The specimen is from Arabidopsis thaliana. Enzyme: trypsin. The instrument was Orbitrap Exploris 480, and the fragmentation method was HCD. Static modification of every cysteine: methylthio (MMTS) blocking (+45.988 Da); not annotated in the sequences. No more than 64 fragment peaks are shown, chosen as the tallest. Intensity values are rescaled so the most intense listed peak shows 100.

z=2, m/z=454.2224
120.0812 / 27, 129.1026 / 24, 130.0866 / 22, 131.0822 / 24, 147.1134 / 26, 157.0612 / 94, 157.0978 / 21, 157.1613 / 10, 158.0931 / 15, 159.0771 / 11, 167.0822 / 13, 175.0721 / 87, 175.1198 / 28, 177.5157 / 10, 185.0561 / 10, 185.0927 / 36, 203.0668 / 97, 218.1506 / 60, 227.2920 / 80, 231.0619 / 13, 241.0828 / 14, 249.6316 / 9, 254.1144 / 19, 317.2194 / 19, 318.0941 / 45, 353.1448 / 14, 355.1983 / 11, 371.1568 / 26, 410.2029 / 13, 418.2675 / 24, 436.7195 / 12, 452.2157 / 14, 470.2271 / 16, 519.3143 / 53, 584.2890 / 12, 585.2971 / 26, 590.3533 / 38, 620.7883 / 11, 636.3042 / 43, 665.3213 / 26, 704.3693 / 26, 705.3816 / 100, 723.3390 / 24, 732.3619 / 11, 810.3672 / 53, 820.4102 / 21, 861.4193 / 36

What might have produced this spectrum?
SDDATTVAK
Probability correct: 99%
Competing matches: none found

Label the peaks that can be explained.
[(147.1134, "y1 +K"), (218.1506, "y2 +A"), (317.2194, "y3 +V"), (418.2675, "y4 +T"), (519.3143, "y5 +T"), (590.3533, "y6 +A"), (705.3816, "y7 +D"), (820.4102, "y8 +D"), (203.0668, "b2 +SD"), (318.0941, "b3 +D"), (129.1026, "y1-H2O"), (130.0866, "y1-NH3"), (185.0561, "b2-H2O"), (175.0721, "a2"), (231.0619, "int DD")]